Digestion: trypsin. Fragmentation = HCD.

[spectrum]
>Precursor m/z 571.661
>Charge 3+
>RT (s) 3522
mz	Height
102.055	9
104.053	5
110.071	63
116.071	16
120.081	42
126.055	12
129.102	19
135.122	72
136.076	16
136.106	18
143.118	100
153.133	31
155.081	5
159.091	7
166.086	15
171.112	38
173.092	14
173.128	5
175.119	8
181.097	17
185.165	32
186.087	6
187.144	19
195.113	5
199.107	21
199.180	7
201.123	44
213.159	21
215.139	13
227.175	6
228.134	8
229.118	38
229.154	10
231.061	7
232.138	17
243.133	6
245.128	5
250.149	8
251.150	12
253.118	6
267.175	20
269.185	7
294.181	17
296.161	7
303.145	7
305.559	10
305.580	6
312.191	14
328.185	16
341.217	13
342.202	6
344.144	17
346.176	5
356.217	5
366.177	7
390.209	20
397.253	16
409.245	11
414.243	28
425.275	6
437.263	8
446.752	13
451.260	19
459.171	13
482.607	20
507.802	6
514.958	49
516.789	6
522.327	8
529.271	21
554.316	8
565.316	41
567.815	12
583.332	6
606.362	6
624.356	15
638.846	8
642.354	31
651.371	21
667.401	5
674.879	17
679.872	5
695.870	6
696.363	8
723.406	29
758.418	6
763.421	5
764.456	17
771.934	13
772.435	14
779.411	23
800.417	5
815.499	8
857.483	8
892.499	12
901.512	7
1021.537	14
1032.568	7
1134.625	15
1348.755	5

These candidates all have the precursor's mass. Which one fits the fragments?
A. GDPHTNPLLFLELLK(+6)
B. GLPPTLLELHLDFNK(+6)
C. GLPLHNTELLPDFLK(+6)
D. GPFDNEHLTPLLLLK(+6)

Result: B, GLPPTLLELHLDFNK(+6). The matched b and y ions number 1 for A, 18 for B, 4 for C and 2 for D.

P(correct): 0.99
Marked peaks:
  153.133 y1
  267.175 y2
  414.243 y3
  529.271 y4
  642.354 y5
  779.411 y6
  390.209 y6^2
  892.499 y7
  446.752 y7^2
  1021.537 y8
  1134.625 y9
  567.815 y9^2
  624.356 y10^2
  1348.755 y11
  674.879 y11^2
  723.406 y12^2
  482.607 y12^3
  771.934 y13^2
  514.958 y13^3
  171.112 b2
  135.122 y1-H2O
  136.106 y1-NH3
  250.149 y2-NH3
  763.421 y13-NH3^2
  143.118 a2
  294.181 internal PTL-H2O
  296.161 internal PPT
  312.191 internal PTL
  356.217 internal LLE
  366.177 internal HLD
  409.245 internal LPPT
  425.275 internal PTLL
  522.327 internal PPTLL
  554.316 internal PTLLE
  651.371 internal PPTLLE
  667.401 internal PTLLEL
  102.055 imm(E)
  110.071 imm(H)
  120.081 imm(F)
  772.435 y13^2 isotope